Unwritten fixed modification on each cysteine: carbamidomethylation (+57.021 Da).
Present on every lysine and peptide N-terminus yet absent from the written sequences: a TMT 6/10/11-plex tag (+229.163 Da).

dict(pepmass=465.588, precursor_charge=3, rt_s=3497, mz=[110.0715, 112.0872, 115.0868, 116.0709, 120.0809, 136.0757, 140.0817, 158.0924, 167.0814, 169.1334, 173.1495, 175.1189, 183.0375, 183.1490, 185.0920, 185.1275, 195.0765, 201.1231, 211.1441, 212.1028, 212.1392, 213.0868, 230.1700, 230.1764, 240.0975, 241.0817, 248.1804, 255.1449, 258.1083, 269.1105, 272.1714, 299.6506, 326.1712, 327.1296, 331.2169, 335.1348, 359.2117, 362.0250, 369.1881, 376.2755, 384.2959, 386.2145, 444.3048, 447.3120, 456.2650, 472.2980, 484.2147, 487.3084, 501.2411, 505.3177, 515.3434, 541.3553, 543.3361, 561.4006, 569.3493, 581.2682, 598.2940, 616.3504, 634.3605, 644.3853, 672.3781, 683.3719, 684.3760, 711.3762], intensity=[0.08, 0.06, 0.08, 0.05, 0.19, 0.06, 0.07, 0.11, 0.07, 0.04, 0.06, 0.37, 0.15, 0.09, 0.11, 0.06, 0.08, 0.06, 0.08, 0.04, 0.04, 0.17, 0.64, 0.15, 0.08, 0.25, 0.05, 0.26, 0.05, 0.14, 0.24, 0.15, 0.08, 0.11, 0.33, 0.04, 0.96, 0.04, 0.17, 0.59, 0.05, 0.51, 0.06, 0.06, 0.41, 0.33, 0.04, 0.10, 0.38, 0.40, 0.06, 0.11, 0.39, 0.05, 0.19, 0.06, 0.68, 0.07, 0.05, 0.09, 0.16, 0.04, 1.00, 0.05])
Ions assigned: y_1 175.1189; y_2 272.1714; y_3 386.2145; y_4 501.2411; y_5 598.2940; y_5^2 299.6506; y_6 711.3762; b_1 359.2117; b_2 456.2650; b_3 569.3493; b_4 684.3760; y_1-NH3 158.0924; y_2-NH3 255.1449; y_3-NH3 369.1881; y_4-NH3 484.2147; y_5-NH3 581.2682; a_1 331.2169; a_3 541.3553; int. PL-CO 183.1490; int. PD-CO 185.0920; int. PL 211.1441; int. NP 212.1028; int. PD 213.0868; int. PLD 326.1712; int. PDN 327.1296; imm(R-NH3) 112.0872; tag ion 230.1700
Best match: EPLDLPDNPR
Assignment confidence: 0.99
Modifications: only the fixed ones; Molecular formula: C58[13C]4H100N15[15N]O20; Calculated mass: 1393.7404 Da; Intensity explained: 63%; Bond coverage: 9 of 9; Source protein: Charged multivesicular body protein 7 (CHMP7, Q8WUX9); Protein positions: 394-403; Neutral mass: 1393.742 Da; Order not fixed by the main ion series: none

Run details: This one is from Homo sapiens. Recorded for this sample: run type: fraction series; material: cells; fraction: 1. Proteolytic enzyme: trypsin. The peptide ions were fragmented by HCD; the mass spectrometer was Q Exactive HF.